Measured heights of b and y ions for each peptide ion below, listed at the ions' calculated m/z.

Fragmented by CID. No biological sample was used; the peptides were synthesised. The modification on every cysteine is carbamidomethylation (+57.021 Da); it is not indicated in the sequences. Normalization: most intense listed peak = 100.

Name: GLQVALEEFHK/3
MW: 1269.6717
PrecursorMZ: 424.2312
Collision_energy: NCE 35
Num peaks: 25
147.11 2 y1
171.11 47 b2
216.12 1 y3++
280.64 2 y4++
284.17 1 y2
299.17 18 b3
345.17 2 y5++
398.24 4 b4
401.71 8 y6++
431.24 1 y3
437.23 20 y7++
469.28 2 b5
486.76 100 y8++
550.79 6 y9++
560.28 2 y4
562.79 1 b10++
582.36 1 b6
607.33 1 y10++
689.33 3 y5
711.40 1 b7
802.41 2 y6
840.45 1 b8
873.45 4 y7
972.51 1 y8
987.51 1 b9

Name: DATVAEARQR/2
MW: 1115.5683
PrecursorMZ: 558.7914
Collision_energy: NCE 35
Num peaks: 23
175.12 2 y1
187.07 1 b2
288.12 4 b3
303.18 3 y2
330.18 1 y5++
365.70 2 y6++
387.19 1 b4
407.71 1 b8++
415.24 3 y7++
458.22 1 b5
459.28 1 y3
465.76 4 y8++
471.74 1 b9++
501.28 100 y9++
530.32 8 y4
587.27 1 b6
658.30 1 b7
659.36 2 y5
730.40 4 y6
814.41 3 b8
829.46 1 y7
930.51 1 y8
942.46 4 b9

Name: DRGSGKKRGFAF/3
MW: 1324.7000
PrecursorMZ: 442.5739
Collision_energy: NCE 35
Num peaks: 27
166.09 29 y1
237.11 6 b5++
237.12 6 y2
272.14 2 b2
299.16 1 y5++
301.16 2 b6++
329.16 1 b3
363.21 10 y6++
365.20 3 b7++
416.19 5 b4
427.26 51 y7++
441.21 1 y4
455.77 2 y8++
471.77 3 b9++
473.21 12 b5
499.28 1 y9++
527.79 11 y10++
545.30 21 b10++
580.82 100 b11++
597.31 7 y5
601.31 9 b6
725.41 10 y6
729.40 1 b7
853.50 1 y7
910.53 1 y8
1054.58 1 y10
1089.59 1 b10

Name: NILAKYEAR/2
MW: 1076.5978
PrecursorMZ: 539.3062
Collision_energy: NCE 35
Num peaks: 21
175.12 5 y1
228.13 34 b2
246.16 80 y2
269.63 1 y4++
333.68 6 y5++
341.22 42 b3
352.21 1 b6++
369.20 3 y6++
375.20 9 y3
412.26 18 b4
416.73 1 b7++
425.74 93 y7++
452.25 2 b8++
482.28 10 y8++
666.36 53 y5
703.41 5 b6
737.39 100 y6
832.46 52 b7
850.48 93 y7
903.49 4 b8
963.56 1 y8

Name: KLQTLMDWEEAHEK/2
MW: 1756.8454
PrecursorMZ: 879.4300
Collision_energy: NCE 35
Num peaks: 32
276.16 4 y2
370.24 6 b3
413.21 15 y3
471.29 5 b4
484.25 21 y4
508.77 1 b8++
522.23 2 y8++
584.38 18 b5
587.75 5 y9++
613.29 19 y5
644.29 2 y10++
673.33 1 b11++
715.42 14 b6
741.86 14 b12++
742.34 28 y6
758.84 19 y12++
806.38 63 b13++
815.38 100 y13++
830.44 67 b7
928.42 82 y7
1016.52 15 b8
1043.44 48 y8
1145.57 18 b9
1174.48 77 y9
1274.61 27 b10
1287.57 21 y10
1345.65 25 b11
1388.62 33 y11
1482.70 11 b12
1516.67 9 y12
1611.75 3 b13
1629.76 5 y13

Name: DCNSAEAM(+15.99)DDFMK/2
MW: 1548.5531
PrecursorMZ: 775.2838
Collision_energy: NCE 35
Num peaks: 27
276.06 12 b2
278.15 4 y2
390.11 6 b3
401.66 2 y6++
425.22 8 y3
437.18 1 y7++
477.14 16 b4
537.22 1 y9++
540.25 9 y4
548.18 13 b5
580.73 1 y10++
637.76 11 y11++
655.28 26 y5
677.22 28 b6
717.77 9 y12++
748.26 23 b7
802.31 29 y6
873.35 79 y7
895.29 13 b8
1002.39 100 y8
1010.32 8 b9
1073.43 38 y9
1125.35 9 b10
1160.46 27 y10
1272.41 8 b11
1274.50 28 y11
1403.45 13 b12

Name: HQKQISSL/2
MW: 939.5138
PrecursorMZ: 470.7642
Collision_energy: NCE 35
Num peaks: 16
219.13 19 y2
266.12 21 b2
306.17 10 y3
318.18 6 b5++
361.70 18 b6++
394.22 4 b3
402.23 4 y7++
405.22 100 b7++
419.25 4 y4
522.28 4 b4
547.31 2 y5
635.36 33 b5
675.40 45 y6
722.39 16 b6
803.46 29 y7
809.43 5 b7